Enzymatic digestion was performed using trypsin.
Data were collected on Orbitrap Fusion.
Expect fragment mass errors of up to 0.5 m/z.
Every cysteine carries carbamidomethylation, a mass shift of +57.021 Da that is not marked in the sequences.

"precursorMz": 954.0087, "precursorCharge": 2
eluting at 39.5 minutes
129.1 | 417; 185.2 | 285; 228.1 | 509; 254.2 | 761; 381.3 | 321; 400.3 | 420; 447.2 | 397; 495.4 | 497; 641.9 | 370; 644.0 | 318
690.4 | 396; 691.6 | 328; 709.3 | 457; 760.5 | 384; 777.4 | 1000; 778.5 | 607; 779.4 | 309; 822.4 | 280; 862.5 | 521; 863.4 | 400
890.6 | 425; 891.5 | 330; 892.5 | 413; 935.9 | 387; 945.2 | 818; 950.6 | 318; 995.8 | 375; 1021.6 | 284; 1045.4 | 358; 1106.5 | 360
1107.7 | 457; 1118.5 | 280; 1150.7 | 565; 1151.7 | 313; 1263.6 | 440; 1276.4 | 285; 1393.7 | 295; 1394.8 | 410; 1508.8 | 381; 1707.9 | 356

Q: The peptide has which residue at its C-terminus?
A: K (lysine).

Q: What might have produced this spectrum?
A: KATVDEIEAQLTLNSFK, 99%

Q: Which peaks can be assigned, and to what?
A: 945.2 -> precursor-H2O++, 1150.7 -> y(10), 495.4 -> y(4), 709.3 -> y(6), 1263.6 -> y(11), 400.3 -> b(4), 129.1 -> y(1)-H2O, 1394.8 -> b(13)-H2O, 1508.8 -> b(14)-H2O, 1707.9 -> y(15), 381.3 -> y(3), 950.6 -> y(8), 1151.7 -> y(10) M+1, 1021.6 -> y(9), 822.4 -> y(7)

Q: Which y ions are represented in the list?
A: y3, y4, y6, y7, y8, y9, y10, y11 and y15.

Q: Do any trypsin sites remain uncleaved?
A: 1, C-terminal to K1.

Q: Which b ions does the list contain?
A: b4.

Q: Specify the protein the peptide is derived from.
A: DEAD-box ATP-dependent RNA helicase 24 (RH24, O22907), residues 483 to 499; the same sequence is also encoded elsewhere (other genes: 2).